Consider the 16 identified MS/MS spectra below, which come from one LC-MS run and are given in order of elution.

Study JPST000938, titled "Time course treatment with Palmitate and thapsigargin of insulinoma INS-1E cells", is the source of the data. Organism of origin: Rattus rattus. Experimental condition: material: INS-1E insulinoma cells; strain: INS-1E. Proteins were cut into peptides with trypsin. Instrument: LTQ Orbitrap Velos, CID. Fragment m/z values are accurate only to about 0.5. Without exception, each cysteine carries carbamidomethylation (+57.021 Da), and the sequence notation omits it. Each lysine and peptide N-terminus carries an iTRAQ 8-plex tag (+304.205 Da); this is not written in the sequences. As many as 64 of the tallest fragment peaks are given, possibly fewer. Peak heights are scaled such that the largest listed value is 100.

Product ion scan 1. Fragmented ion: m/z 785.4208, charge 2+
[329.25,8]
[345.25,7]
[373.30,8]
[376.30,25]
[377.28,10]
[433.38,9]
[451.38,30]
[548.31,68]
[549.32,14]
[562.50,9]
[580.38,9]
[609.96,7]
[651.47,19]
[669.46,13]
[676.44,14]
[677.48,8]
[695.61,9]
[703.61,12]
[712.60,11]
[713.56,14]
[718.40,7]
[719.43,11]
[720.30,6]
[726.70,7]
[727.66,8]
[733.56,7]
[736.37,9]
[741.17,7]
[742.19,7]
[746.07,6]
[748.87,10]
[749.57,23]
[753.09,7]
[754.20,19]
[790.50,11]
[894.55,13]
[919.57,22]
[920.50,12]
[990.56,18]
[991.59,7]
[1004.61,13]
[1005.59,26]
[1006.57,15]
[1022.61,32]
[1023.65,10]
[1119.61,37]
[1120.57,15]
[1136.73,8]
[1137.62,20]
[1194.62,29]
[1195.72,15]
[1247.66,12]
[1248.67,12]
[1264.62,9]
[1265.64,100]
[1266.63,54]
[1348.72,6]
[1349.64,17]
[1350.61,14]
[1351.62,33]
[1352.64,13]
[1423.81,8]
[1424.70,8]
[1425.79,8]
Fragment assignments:
mz,ion
451.38,y1+
580.38,y2+
651.47,y3+
894.55,y5+
1022.61,y6+
1137.62,y7+
1194.62,y8+
376.30,b1+
433.38,b2+
548.31,b3+
676.44,b4+
790.50,b5+
919.57,b6+
990.56,b7+
1119.61,b8+
562.50,y2-H2O+
1004.61,y6-H2O+
1005.59,y6-NH3+
549.32,b3+ M+1
920.50,b6+ M+1
991.59,b7+ M+1
1006.57,y6-NH3+ M+1
1023.65,y6+ M+1
1195.72,y8+ M+1
Match: AGDQNEAEK
Conf.: almost certain
Formula: C51[13C]14H108N18[15N]2O24
Calculated monoisotopic mass: 1568.8256 Da

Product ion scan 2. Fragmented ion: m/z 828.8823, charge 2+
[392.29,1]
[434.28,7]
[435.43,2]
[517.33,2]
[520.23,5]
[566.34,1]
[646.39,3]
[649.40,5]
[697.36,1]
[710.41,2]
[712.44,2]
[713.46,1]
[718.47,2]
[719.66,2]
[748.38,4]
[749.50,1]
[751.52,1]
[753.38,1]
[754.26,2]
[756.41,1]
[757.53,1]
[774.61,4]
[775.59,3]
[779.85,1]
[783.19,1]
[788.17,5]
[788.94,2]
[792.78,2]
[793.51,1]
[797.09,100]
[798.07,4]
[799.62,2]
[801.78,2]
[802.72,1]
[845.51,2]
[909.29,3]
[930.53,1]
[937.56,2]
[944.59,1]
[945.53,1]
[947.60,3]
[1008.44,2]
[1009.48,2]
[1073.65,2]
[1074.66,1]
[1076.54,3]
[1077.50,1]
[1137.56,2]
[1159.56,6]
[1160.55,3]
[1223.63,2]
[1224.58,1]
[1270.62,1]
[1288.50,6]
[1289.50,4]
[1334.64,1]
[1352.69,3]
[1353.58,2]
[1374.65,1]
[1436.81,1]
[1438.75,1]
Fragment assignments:
mz,ion
520.23,y4+
649.40,y5+
748.38,y6+
947.60,y8+
1076.54,y9+
1223.63,y10+
434.28,b1+
710.41,b3+
1008.44,b6+
1137.56,b7+
435.43,b1+ M+1
749.50,y6+ M+1
1009.48,b6+ M+1
1077.50,y9+ M+1
1224.58,y10+ M+1
Match: EM[Oxidation]EQAVEQCGR
Conf.: highly likely
Formula: C58[13C]7H109N20[15N]O25S2
Calculated monoisotopic mass: 1655.7550 Da

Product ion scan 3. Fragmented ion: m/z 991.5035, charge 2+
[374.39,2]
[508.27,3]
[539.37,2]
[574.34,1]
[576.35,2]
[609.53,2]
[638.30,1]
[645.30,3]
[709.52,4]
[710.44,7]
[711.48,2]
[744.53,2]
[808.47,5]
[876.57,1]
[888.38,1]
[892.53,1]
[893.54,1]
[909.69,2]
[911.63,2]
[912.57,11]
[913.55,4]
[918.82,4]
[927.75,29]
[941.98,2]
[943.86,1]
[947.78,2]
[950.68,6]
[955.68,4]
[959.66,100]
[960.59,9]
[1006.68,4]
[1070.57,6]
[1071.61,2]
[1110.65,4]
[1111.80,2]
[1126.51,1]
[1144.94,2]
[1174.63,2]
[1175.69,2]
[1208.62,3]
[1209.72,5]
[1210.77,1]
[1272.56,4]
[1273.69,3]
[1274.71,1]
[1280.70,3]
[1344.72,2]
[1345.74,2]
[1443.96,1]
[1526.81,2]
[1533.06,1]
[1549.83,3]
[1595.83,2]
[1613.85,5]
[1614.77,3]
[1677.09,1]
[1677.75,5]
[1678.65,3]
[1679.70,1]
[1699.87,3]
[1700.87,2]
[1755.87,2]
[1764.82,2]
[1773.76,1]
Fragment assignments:
mz,ion
508.27,y2+
609.53,y3+
710.44,y4+
912.57,y6+
1174.63,y8+
1344.72,y10+
539.37,b2+
709.52,b4+
955.68,b6+
1070.57,b7+
1272.56,b9+
711.48,y4+ M+1
913.55,y6+ M+1
1071.61,b7+ M+1
1175.69,y8+ M+1
1345.74,y10+ M+1
Match: SM[Oxidation]VAVM[Oxidation]DSDTTGK
Conf.: highly likely
Formula: C67[13C]14H140N20[15N]2O30S2
Calculated monoisotopic mass: 1980.9958 Da

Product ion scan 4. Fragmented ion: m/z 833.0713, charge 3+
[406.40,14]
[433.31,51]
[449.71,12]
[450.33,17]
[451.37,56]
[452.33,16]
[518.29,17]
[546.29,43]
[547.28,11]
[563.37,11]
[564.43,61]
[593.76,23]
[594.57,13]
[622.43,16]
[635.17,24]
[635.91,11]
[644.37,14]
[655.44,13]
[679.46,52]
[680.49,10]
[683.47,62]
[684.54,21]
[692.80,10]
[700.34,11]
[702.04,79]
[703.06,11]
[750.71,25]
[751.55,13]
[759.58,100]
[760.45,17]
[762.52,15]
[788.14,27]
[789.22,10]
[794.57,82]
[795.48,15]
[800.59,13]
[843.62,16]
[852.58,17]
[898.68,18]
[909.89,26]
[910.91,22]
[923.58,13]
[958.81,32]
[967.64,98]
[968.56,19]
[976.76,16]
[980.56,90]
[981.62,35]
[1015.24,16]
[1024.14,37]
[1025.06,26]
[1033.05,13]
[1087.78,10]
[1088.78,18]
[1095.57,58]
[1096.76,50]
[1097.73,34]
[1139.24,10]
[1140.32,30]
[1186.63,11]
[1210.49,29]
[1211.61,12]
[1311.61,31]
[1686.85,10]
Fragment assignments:
mz,ion
451.37,y1+
564.43,y2+
679.46,y3+
794.57,y4+
923.58,y5+
980.56,y6+
1095.57,y7+
1210.49,y8+
1311.61,y9+
800.59,y11++
1686.85,y12+
976.76,y14++
1033.05,y15++
433.31,b1+
546.29,b2+
683.47,b3+
406.40,b4++
449.71,b5++
1186.63,b7+
593.76,b7++
644.37,b8++
702.04,b9++
759.58,b10++
788.14,b11++
852.58,b12++
909.89,b13++
967.64,b14++
1024.14,b15++
518.29,a2+
655.44,a3+
843.62,b12-H2O++ or y12++
452.33,y1+ M+1
547.28,b2+ M+1
680.49,y3+ M+1
684.54,b3+ M+1
795.48,y4+ M+1
981.62,y6+ M+1
1096.76,y7+ M+1
1211.61,y8+ M+1
Match: QLHQSCQTDDGEDDLK
Conf.: almost certain
Formula: C88[13C]14H165N29[15N]2O39S
Calculated monoisotopic mass: 2496.2012 Da

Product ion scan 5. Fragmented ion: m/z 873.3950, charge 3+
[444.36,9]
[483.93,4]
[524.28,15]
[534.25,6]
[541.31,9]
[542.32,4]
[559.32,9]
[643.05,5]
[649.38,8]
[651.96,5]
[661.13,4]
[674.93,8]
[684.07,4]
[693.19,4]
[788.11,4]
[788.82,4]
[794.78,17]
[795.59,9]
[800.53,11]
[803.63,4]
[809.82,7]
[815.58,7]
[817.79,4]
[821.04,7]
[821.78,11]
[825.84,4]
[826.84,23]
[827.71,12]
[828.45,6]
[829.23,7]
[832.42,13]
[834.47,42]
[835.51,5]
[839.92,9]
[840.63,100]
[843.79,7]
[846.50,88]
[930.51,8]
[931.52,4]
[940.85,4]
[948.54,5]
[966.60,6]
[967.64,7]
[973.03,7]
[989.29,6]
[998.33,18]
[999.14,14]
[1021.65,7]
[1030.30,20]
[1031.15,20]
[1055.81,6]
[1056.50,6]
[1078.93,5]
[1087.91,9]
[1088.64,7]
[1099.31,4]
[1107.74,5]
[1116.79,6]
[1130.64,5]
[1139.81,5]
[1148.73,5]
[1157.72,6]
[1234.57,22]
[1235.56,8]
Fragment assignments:
mz,ion
444.36,y3+
559.32,y4+
966.60,y7+
649.38,b3+
1234.57,b8+
826.84,b11++
973.03,b13++
1030.30,b14++
1087.91,b15++
948.54,y7-H2O+
541.31,y4-H2O+ or y8++
1235.56,b8+ M+1
Match: SQESGYYDRM[Oxidation]DYEDDRLR
Conf.: highly likely
Formula: C102[13C]7H164N31[15N]O41S
Calculated monoisotopic mass: 2617.1658 Da

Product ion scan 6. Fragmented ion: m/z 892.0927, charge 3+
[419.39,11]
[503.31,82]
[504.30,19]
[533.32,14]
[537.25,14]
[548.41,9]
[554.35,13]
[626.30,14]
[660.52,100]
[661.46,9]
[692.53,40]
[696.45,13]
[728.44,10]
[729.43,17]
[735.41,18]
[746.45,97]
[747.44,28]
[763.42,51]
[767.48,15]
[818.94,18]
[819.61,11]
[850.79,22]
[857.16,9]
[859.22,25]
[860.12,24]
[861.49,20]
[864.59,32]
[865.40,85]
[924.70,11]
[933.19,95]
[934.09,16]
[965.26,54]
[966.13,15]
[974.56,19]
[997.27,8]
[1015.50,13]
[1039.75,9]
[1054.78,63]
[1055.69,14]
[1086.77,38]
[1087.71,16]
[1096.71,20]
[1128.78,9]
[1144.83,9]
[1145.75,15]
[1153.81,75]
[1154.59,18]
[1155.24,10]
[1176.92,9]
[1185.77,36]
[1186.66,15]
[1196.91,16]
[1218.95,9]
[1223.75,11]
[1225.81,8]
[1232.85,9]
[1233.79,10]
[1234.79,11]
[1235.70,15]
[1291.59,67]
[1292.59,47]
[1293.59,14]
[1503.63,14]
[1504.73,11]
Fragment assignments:
mz,ion
503.31,y4+
746.45,y6+
861.49,y7+
974.56,y8+
1291.59,y11+
1503.63,y13+
660.52,y17+++
1128.78,y19++
419.39,b1+
533.32,b2+
696.45,b3+
767.48,b4+
1015.50,b6+
692.53,b9++
965.26,b14++
1086.77,b16++
728.44,y6-H2O+
729.43,y6-NH3+
504.30,y4+ M+1
747.44,y6+ M+1
1292.59,y11+ M+1
1504.73,y13+ M+1
Match: NNYATM[Oxidation]RPDSTEIDQDTINR
Conf.: almost certain
Formula: C102[13C]7H176N33[15N]O42S
Calculated monoisotopic mass: 2673.2607 Da

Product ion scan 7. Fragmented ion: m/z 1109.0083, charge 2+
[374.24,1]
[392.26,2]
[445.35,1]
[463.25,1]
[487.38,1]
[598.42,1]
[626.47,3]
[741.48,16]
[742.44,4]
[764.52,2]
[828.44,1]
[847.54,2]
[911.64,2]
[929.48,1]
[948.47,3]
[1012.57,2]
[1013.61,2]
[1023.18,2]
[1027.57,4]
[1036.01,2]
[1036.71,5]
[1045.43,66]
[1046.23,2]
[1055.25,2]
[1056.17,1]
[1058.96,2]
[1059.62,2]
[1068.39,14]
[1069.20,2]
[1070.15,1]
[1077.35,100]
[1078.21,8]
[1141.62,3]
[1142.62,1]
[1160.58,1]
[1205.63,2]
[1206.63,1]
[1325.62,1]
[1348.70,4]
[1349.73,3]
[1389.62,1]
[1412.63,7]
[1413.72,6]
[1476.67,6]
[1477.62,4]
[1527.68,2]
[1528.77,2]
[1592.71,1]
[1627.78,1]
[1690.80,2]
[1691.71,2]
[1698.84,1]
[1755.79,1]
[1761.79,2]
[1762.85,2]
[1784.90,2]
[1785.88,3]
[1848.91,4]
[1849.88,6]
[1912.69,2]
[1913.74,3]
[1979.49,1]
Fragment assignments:
mz,ion
487.38,y4+
764.52,y6+
1012.57,y8+
1141.62,y9+
1476.67,y12+
626.47,b3+
741.48,b4+
1205.63,b8+
445.35,b2-H2O+
1059.62,b7-NH3+
1784.90,b13-NH3+
742.44,b4+ M+1
1013.61,y8+ M+1
1142.62,y9+ M+1
1206.63,b8+ M+1
1477.62,y12+ M+1
Match: SAYDSTM[Oxidation]ETM[Oxidation]NYAQIR
Conf.: highly likely
Formula: C85[13C]7H145N24[15N]O34S2
Calculated monoisotopic mass: 2216.0032 Da

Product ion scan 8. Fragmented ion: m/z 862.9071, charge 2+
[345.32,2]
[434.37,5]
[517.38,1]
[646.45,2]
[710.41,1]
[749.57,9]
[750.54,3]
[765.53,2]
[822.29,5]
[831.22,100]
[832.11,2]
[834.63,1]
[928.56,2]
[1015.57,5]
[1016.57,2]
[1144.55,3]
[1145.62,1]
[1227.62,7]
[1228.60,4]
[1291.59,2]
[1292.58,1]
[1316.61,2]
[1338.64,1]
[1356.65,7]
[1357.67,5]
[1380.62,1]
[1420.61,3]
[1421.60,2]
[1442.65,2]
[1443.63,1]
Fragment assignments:
mz,ion
345.32,y3+
765.53,y6+
1015.57,y8+
1144.55,y9+
646.45,y10++
434.37,b1+
710.41,b3+
1380.62,b8+
1016.57,y8+ M+1
1145.62,y9+ M+1
Match: EM[Oxidation]ESYYQEIGR
Conf.: highly likely
Formula: C67[13C]7H113N18[15N]O26S
Calculated monoisotopic mass: 1723.8030 Da

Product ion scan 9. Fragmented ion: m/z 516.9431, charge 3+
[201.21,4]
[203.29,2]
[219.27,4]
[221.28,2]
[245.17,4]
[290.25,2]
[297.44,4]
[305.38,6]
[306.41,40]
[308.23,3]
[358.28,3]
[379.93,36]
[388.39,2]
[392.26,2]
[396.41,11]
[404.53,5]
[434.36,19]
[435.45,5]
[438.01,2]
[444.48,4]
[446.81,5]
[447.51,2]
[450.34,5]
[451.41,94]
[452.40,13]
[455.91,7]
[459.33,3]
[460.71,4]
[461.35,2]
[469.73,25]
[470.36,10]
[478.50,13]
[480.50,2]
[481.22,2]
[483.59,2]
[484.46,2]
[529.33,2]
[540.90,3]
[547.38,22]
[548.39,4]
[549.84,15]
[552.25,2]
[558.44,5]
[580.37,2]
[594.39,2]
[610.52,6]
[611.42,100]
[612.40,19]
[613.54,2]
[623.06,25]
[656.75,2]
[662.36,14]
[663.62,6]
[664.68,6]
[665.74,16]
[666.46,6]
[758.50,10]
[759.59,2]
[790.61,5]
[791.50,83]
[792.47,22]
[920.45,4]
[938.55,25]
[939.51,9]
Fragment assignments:
mz,ion
451.41,y1+
611.42,y2+
306.41,y2++
758.50,y3+
379.93,y3++
444.48,y4++
558.44,y6++
434.36,b1+
547.38,b2+
662.36,b3+
791.50,b4+
396.41,b4++
938.55,b5+
469.73,b5++
594.39,y2-NH3+
435.45,b1+ M+1
452.40,y1+ M+1
548.39,b2+ M+1
612.40,y2+ M+1
759.59,y3+ M+1
792.47,b4+ M+1
939.51,b5+ M+1
Match: EIDEFCK
Conf.: almost certain
Formula: C54[13C]14H109N15[15N]2O21S
Calculated monoisotopic mass: 1547.8115 Da

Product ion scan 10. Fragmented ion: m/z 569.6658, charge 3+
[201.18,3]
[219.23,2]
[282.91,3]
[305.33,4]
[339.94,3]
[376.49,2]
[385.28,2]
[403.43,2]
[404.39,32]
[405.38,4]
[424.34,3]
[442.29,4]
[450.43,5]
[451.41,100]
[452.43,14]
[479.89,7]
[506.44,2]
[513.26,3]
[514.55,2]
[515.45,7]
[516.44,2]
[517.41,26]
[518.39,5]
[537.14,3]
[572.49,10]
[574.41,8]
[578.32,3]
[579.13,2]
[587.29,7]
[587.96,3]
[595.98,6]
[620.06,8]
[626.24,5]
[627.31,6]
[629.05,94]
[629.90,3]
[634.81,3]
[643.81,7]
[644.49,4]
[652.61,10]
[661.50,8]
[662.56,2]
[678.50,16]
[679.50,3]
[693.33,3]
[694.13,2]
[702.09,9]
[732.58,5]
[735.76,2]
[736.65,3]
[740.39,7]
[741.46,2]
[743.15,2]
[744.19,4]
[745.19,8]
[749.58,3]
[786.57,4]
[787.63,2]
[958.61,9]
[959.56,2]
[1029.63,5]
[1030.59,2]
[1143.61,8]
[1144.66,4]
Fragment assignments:
mz,ion
451.41,y1+
678.50,y3+
749.58,y4+
595.98,y9++
652.61,y10++
404.39,b1+
517.41,b2+
574.41,b3+
786.57,b5+
958.61,b7+
479.89,b7++
1029.63,b8+
515.45,b8++
1143.61,b9+
572.49,b9++
629.05,b10++
661.50,y3-NH3+
405.38,b1+ M+1
452.43,y1+ M+1
518.39,b2+ M+1
662.56,y3-NH3+ M+1
679.50,y3+ M+1
787.63,b5+ M+1
959.56,b7+ M+1
1030.59,b8+ M+1
1144.66,b9+ M+1
Match: VLGPDGDANLK
Conf.: almost certain
Formula: C61[13C]14H127N19[15N]2O23
Calculated monoisotopic mass: 1705.9824 Da

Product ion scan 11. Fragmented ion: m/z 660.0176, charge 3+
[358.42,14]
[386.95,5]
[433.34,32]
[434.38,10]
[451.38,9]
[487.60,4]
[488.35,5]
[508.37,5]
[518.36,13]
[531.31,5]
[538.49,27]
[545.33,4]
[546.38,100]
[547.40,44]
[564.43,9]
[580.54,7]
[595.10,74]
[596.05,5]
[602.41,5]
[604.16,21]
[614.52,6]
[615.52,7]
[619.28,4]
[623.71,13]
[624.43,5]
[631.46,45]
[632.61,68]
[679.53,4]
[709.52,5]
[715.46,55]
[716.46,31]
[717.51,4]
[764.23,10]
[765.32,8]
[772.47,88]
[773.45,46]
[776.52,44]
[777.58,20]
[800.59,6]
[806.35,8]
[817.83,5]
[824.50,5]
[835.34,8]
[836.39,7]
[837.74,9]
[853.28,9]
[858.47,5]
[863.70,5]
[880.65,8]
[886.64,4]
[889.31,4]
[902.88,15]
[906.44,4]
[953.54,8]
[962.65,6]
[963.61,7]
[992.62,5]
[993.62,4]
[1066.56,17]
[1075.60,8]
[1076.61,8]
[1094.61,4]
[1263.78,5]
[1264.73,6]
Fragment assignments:
mz,ion
531.31,y5+
715.46,y7+
358.42,y7++
772.47,y8+
386.95,y8++
776.52,b4+
863.70,b5+
992.62,b6+
604.16,b8++
1263.78,b9+
632.61,b9++
853.28,b14++
902.88,b15++
764.23,y15-H2O++
545.33,b2-NH3+
1075.60,b7-H2O+
595.10,b8-H2O++
623.71,b9-H2O++
716.46,y7+ M+1
773.45,y8+ M+1
777.58,b4+ M+1
Match: EQTISETLGPSGEAVR
Conf.: highly likely
Formula: C76[13C]7H140N23[15N]O31
Calculated monoisotopic mass: 1977.0322 Da

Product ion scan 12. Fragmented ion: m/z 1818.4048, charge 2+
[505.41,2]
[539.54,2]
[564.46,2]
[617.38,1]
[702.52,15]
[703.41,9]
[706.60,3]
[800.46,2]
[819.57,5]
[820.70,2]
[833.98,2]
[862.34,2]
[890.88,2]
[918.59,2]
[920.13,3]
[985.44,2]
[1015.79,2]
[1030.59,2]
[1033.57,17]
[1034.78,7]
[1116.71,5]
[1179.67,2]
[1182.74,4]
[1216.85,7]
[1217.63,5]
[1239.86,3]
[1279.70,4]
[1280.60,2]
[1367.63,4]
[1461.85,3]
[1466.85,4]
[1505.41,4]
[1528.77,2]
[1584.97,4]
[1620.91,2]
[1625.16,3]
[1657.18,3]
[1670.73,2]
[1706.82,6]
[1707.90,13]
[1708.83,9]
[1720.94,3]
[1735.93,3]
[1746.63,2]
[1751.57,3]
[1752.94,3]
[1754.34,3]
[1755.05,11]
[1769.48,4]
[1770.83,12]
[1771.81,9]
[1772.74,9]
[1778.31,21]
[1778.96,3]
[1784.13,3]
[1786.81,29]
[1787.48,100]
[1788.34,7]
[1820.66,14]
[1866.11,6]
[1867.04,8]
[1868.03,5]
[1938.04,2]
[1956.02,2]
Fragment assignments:
mz,ion
702.52,y6+
1770.83,y15+
564.46,b3+
706.60,b5+
819.57,b6+
918.59,b7+
1033.57,b8+
1279.70,b10+
1866.11,b13+
800.46,y7-NH3+
1752.94,y15-H2O+
617.38,b4-H2O+
703.41,y6+ M+1
820.70,b6+ M+1
1280.60,b10+ M+1
1771.81,y15+ M+1
1867.04,b13+ M+1
Match: SGDAAIVDM[Oxidation]VPGKPM[Oxidation]CVESFSDYPPLGR
Conf.: highly likely
Formula: C144[13C]14H251N39[15N]2O50S3
Calculated monoisotopic mass: 3634.7931 Da

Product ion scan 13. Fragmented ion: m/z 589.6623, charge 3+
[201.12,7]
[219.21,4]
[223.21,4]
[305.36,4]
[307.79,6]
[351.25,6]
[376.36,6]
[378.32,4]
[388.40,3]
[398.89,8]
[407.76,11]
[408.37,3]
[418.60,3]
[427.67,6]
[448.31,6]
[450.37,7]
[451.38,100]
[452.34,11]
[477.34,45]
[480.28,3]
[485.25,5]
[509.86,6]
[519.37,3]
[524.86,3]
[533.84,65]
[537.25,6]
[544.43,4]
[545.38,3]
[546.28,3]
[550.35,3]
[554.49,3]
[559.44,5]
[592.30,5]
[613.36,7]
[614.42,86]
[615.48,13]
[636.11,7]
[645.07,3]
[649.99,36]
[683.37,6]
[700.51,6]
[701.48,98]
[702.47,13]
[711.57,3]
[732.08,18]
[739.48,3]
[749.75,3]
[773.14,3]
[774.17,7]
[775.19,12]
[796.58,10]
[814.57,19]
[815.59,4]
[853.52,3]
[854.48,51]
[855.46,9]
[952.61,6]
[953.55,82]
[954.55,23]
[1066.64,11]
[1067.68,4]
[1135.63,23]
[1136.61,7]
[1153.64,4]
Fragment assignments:
mz,ion
451.38,y1+
614.42,y2+
307.79,y2++
701.48,y3+
351.25,y3++
814.57,y4+
407.76,y4++
376.36,b1+
592.30,b3+
739.48,b4+
854.48,b5+
953.55,b6+
1066.64,b7+
533.84,b7++
1153.64,b8+
796.58,y4-H2O+
524.86,b7-H2O++
1135.63,b8-H2O+
649.99,b9-H2O++
477.34,b2+ or b6++
452.34,y1+ M+1
615.48,y2+ M+1
702.47,y3+ M+1
815.59,y4+ M+1
855.46,b5+ M+1
954.55,b6+ M+1
1067.68,b7+ M+1
1136.61,b8-H2O+ M+1
Match: ATDFDVLSYK
Conf.: almost certain
Formula: C67[13C]14H127N17[15N]2O24
Calculated monoisotopic mass: 1765.9712 Da

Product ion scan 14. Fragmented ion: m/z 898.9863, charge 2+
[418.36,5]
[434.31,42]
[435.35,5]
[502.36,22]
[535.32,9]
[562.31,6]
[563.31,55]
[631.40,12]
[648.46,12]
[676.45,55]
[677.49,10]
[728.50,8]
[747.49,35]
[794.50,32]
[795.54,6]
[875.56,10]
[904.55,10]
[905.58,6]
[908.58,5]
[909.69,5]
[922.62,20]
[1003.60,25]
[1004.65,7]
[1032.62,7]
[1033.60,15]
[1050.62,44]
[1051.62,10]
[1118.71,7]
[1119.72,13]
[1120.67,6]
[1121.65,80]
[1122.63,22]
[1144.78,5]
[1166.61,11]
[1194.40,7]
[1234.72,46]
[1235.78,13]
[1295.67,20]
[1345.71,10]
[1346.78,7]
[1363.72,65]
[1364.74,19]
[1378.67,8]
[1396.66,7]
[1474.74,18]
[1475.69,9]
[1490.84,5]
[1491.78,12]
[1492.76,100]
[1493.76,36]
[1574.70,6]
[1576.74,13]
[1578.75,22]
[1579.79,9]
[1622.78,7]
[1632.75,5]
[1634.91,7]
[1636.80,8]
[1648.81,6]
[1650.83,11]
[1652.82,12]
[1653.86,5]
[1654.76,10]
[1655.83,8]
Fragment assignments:
mz,ion
502.36,y4+
631.40,y5+
794.50,y6+
922.62,y7+
1050.62,y8+
1121.65,y9+
1234.72,y10+
1363.72,y11+
434.31,b1+
563.31,b2+
676.45,b3+
747.49,b4+
875.56,b5+
1003.60,b6+
1166.61,b7+
1295.67,b8+
1396.66,b9+
1622.78,b11+
904.55,y7-H2O+
1032.62,y8-H2O+
1033.60,y8-NH3+
1345.71,y11-H2O+
1378.67,b9-H2O+
1491.78,b10-H2O+
1492.76,b10-NH3+
535.32,a2+
648.46,a3+
435.35,b1+ M+1
677.49,b3+ M+1
795.54,y6+ M+1
1004.65,b6+ M+1
1051.62,y8+ M+1
1122.63,y9+ M+1
1235.78,y10+ M+1
1364.74,y11+ M+1
1493.76,b10-NH3+ M+1
Match: EELAQQYETILR
Conf.: almost certain
Formula: C72[13C]7H129N20[15N]O26
Calculated monoisotopic mass: 1795.9623 Da

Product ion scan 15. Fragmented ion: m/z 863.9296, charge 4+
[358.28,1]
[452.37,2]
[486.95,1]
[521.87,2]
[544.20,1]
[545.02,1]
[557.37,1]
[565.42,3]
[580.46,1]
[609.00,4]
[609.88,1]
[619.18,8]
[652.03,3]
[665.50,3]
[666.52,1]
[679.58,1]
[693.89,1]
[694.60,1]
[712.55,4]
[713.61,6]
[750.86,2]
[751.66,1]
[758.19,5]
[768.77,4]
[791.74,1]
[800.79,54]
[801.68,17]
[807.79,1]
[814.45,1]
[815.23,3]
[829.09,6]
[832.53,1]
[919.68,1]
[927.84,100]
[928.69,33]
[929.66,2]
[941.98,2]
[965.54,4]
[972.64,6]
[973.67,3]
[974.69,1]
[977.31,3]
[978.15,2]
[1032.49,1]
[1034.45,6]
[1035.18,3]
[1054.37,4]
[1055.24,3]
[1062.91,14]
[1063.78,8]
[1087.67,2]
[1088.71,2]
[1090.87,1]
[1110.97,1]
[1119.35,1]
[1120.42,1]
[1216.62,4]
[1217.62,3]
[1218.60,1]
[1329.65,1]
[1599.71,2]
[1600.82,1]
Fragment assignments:
mz,ion
758.19,y13++
927.84,y16++
977.31,y17++
1034.45,y18++
1062.91,y19++
452.37,b1+
565.42,b2+
712.55,b3+
972.64,b5+
1087.67,b6+
1216.62,b7+
800.79,b11++
973.67,b5+ M+1
1088.71,b6+ M+1
1217.62,b7+ M+1
Match: M[Oxidation]IM[Oxidation]FLDELGNVPELPDTTEHSRTDLSR
Conf.: almost certain
Formula: C140[13C]7H238N39[15N]O51S2
Calculated monoisotopic mass: 3451.6906 Da

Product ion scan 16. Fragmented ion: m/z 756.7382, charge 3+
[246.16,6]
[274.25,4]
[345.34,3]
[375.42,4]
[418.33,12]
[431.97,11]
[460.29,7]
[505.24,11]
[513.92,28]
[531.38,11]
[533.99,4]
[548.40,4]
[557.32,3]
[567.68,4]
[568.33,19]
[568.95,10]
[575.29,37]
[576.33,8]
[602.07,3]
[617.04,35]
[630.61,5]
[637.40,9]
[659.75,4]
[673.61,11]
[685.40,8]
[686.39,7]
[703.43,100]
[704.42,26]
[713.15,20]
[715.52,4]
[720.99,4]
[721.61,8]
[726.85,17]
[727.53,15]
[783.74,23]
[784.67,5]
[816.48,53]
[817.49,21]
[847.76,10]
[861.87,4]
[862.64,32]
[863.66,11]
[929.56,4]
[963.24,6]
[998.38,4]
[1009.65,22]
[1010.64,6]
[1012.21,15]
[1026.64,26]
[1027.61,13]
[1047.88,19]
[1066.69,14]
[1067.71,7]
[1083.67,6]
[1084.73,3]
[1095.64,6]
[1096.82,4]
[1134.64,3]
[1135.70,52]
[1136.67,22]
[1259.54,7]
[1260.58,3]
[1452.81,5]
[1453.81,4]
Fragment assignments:
mz,ion
703.43,y6+
1259.54,y11+
630.61,y11++
847.76,y15++
418.33,b1+
1009.65,b6+
505.24,b6++
783.74,b11++
1047.88,b16++
685.40,y6-H2O+
557.32,b2-NH3+
704.42,y6+ M+1
1010.64,b6+ M+1
1260.58,y11+ M+1
Match: LRTCSSVTVAWLGTQER
Conf.: highly likely
Formula: C90[13C]7H162N29[15N]O30S
Calculated monoisotopic mass: 2267.1999 Da